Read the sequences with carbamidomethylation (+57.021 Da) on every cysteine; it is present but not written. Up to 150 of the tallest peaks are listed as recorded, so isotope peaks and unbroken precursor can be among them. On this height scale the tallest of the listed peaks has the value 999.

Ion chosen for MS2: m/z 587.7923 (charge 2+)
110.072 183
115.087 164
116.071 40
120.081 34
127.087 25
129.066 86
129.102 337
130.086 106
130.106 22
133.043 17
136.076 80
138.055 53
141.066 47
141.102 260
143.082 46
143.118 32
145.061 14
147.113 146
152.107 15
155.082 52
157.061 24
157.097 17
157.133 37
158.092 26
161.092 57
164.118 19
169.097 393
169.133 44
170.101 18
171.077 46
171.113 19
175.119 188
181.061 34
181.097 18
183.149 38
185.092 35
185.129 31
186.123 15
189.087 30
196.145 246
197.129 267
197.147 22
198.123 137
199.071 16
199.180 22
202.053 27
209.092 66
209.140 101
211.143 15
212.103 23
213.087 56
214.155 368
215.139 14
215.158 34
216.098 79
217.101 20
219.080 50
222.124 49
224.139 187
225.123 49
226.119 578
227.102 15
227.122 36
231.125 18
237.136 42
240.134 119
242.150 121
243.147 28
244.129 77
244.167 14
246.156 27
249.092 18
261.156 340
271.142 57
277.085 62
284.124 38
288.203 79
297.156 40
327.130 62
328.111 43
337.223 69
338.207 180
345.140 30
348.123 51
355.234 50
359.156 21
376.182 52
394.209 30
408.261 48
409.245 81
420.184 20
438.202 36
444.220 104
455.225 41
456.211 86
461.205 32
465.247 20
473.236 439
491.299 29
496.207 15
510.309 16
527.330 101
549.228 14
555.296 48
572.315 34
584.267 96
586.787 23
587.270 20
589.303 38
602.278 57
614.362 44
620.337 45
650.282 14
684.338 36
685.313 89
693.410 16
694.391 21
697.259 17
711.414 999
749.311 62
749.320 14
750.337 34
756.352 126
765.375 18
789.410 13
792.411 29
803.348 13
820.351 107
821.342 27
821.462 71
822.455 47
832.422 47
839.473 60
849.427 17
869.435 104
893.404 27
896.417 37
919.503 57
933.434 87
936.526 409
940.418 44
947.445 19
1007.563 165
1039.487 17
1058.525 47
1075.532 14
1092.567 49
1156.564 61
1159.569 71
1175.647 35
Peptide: QLLAM[Oxidation]EPDNK (99%)
PTMs: oxidation on M5
Formula: C49H83N13O18S
Theoretical neutral mass: 1173.5700 Da
Explained intensity: 33%
Neutral mass: 1173.570 Da
Residues the ladder does not order: Q1-L2
Interpreted peaks: 129.102 y1-H2O | 130.086 y1-NH3 | 130.106 y1-H2O+i | 147.113 y1 | 214.155 a2 | 215.158 a2+i | 224.139 b2-H2O | 225.123 b2-NH3 | 242.150 b2 | 243.147 y2-H2O | 244.129 y2-NH3 | 261.156 y2 | 327.130 internal PDN | 337.223 b3-H2O | 338.207 b3-NH3 | 348.123 internal AM[Oxidation]E | 355.234 b3 | 359.156 y3-NH3 | 376.182 y3 | 408.261 b4-H2O | 409.245 b4-NH3 | 455.225 y4-H2O | 456.211 y4-NH3 | 461.205 internal LAM[Oxidation]E | 473.236 y4 | 555.296 b5-H2O | 584.267 y5-H2O | 602.278 y5 | 684.338 b6-H2O | 685.313 y6-CH4SO | 749.311 y6 | 756.352 y7-CH4SO | 820.351 y7 | 869.435 y8-CH4SO | 896.417 b8-H2O | 933.434 y8

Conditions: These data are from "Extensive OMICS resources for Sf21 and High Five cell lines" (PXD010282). The study's record names Spodoptera frugiperda and Trichoplusia ni. Recorded for this sample: strain: Sf21; material: cells; extract: tryptic peptides, high pH reversed-phase prefractionated; method: MaxQuant Andromeda peak list, HCD FTMS. Proteins were cut into peptides with trypsin. Charge deconvolution was applied to those fragments whose charge was readable.